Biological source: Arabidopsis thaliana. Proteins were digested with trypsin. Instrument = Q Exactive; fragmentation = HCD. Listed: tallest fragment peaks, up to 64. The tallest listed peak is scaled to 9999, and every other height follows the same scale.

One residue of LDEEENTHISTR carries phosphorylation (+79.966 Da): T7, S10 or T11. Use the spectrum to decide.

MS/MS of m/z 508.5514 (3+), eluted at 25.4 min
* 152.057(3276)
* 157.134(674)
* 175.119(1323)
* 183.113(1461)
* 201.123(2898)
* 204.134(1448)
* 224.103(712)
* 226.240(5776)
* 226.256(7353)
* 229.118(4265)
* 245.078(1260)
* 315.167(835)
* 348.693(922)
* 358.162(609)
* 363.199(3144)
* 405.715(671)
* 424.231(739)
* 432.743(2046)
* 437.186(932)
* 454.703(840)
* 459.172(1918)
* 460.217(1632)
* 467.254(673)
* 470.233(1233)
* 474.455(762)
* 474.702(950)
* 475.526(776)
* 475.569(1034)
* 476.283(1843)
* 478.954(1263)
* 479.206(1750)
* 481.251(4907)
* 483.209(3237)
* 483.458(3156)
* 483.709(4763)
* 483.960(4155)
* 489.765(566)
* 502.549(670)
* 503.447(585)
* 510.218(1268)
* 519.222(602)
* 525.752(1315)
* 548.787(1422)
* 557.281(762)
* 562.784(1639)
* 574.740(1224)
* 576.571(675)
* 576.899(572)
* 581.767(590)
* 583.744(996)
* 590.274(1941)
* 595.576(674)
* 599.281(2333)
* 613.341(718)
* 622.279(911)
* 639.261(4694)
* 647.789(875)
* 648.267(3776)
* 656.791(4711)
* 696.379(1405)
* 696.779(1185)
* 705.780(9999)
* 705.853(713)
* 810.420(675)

When tested against y3 at 363.199, y4 at 476.283 and y5 at 613.341, the placement at T7 holds and the placement at S10 does not. With the modification on T7 there is a fit to y3 at 363.199, y4 at 476.283 and y5 at 613.341; with it on T11 there is not. The modification resides on T7; written in full, LDEEENT[+79.9663]HISTR.

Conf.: almost certain
Fragment annotation: 175.119 y1, 201.123 a2, 229.118 b2, 245.078 internal DE, 348.693 y6-H3PO4++, 358.162 b3, 363.199 y3, 405.715 y7-H3PO4++, 454.703 y7++, 470.233 y8-H3PO4++, 476.283 y4, 502.549 precursor-H2O+++, 510.218 y8-H2O++, 519.222 y8++, 574.740 y9-H2O++, 583.744 y9++, 599.281 y10-H3PO4++, 613.341 y5, 639.261 y10-H2O++, 648.267 y10++, 656.791 y11-H3PO4++, 696.379 y6-H3PO4, 696.779 y11-H2O++, 705.780 y11++, 810.420 y7-H3PO4